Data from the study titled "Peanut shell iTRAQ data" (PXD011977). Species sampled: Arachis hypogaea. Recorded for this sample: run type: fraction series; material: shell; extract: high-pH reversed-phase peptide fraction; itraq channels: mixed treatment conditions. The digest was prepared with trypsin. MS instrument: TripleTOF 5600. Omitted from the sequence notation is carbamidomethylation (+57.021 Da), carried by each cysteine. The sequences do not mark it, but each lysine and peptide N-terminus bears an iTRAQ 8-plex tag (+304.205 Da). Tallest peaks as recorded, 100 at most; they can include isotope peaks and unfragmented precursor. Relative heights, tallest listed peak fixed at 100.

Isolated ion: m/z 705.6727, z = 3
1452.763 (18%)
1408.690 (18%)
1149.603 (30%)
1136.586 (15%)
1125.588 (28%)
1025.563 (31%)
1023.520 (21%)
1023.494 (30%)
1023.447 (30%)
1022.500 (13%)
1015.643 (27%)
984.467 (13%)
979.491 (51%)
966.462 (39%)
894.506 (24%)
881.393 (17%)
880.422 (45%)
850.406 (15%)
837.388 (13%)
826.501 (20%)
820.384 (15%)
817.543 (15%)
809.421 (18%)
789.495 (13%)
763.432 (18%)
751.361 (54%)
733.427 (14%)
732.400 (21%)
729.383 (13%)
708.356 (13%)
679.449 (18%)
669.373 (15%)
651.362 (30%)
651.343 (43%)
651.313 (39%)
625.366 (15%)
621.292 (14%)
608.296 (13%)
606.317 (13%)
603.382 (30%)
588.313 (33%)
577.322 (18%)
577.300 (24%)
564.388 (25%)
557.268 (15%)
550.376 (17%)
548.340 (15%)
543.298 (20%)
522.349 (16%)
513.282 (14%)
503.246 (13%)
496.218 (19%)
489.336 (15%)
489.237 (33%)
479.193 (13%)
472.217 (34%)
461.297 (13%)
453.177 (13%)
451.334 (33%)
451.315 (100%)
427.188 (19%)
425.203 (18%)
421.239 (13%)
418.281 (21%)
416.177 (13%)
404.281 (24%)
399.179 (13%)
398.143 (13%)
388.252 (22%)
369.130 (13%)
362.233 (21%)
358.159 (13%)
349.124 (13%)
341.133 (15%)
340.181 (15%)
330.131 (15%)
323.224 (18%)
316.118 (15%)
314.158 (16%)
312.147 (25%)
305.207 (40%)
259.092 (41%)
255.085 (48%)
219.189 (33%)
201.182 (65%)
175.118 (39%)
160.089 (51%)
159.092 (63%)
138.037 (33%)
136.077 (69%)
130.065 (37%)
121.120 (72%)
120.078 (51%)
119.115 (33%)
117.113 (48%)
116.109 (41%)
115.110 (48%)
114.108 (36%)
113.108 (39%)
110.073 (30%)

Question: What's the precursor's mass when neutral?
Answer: 2113.996 Da. Working: subtract the proton mass 1.00728 from the m/z, then multiply by 3.

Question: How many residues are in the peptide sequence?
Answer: It contains 15 residues.

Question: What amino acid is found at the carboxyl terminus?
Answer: R, arginine.

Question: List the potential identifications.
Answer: TMNWEGIVEYVNAER
How sure: 0.99

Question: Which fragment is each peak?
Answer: 121.120 reporter; 136.077 Y immonium; 159.092 W immonium; 751.361 y6; 979.491 y8; 115.110 reporter; 117.113 reporter; 880.422 y7; 651.343 b3; 116.109 reporter; 966.462 b5; 113.108 reporter; 175.118 y1; 114.108 reporter; 472.217 y4-NH3; 119.115 reporter; 489.237 y4; 588.313 y5; 1149.603 y10; 1023.494 b6; 820.384 b4-NH3; 1136.586 b7

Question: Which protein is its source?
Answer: Carboxypeptidase (Ahy_B04g070834, A0A444ZJ69), residues 374 to 388.

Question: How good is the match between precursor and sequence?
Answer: The deviation from the calculated m/z of 705.6876 is -21.1 ppm.